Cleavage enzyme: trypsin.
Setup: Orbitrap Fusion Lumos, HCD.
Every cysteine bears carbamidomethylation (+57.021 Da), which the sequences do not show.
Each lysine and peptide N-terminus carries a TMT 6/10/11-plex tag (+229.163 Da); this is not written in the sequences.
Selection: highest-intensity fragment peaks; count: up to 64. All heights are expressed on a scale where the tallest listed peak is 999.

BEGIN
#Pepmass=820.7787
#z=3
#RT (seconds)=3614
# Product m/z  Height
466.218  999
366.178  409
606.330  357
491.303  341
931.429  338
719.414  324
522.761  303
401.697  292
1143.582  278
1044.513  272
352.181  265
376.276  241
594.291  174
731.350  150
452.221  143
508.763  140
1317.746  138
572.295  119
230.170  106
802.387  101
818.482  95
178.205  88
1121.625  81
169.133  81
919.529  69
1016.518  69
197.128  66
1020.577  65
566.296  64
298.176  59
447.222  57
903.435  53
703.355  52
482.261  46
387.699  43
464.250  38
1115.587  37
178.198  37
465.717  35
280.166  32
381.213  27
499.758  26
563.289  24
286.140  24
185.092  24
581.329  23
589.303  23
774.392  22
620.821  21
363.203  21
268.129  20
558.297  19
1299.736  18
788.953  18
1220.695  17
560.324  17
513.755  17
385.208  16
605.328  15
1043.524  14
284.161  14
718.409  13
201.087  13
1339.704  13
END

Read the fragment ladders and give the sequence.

The precursor m/z of 820.7787 at charge 3+ translates to a neutral mass of 2459.314 Da.

Take water plus a proton (19.018) as the start and read the y series from the C-terminus:
y1 376.276: +357.258 = K(+229.16)
y2 491.303: +115.027 = D
y3 606.330: +115.027 = tentatively D
y4 719.414: +113.084 = L/I
y5 818.482: +99.068 = V
y6 919.529: +101.047 = T
y7 1020.577: +101.048 = T
y8 1121.625: +101.048 = T
y9 1220.695: +99.070 = V
y10 1317.746: +97.051 = P
Between the last y ion and the whole peptide (MH+): 1142.58 = an open gap

b ladder, starting at 1.007 for a proton, read from the N-terminus:
b2 447.222: +446.215 = a gap consistent with C(+57.02) + G, after taking off the terminal +229.16
b3 594.291: +147.069 = F
b4 731.350: +137.059 = H
b5 802.387: +71.037 = A
b6 931.429: +129.042 = E
b7 1044.513: +113.084 = L/I
b8 1143.582: +99.069 = V
b10 1339.704: +196.122 = a gap consistent with P + V

Reading, N- to C-terminus: <gap 446.215>FHAELVPVTTTVL<gap 115.027>DK (unresolved stretches are given as masses). L = Leu or Ile.

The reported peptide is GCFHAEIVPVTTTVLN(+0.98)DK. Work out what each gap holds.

- (+229.16)-GC(+57.02): calculated 446.215, observed 446.215
- N(+0.98): calculated 115.027, observed 115.027
Its calculated mass is 2459.314 Da, and the precursor gives 2459.314.

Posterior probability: 99%
Annotation:
466.218: b6²⁺
366.178: b4²⁺
606.330: y3
491.303: y2
931.429: b6
719.414: y4
522.761: b7²⁺
401.697: b5²⁺
1143.582: b8
1044.513: b7
376.276: y1
594.291: b3
731.350: b4
1317.746: y10
572.295: b8²⁺
230.170: intact tag
802.387: b5
818.482: y5
1121.625: y8
169.133: int(VP-CO)
919.529: y6
1016.518: a7
197.128: int(VP)
1020.577: y7
566.296: a3
298.176: int(PVT)
447.222: b2
903.435: a6
703.355: a4
1115.587: a8
280.166: int(PVT-H2O)
563.289: b8-H2O²⁺
589.303: y3-NH3
774.392: a5
620.821: b9²⁺
1299.736: y10-H2O
1220.695: y9
513.755: b7-H2O²⁺
201.087: int(AE)
1339.704: b10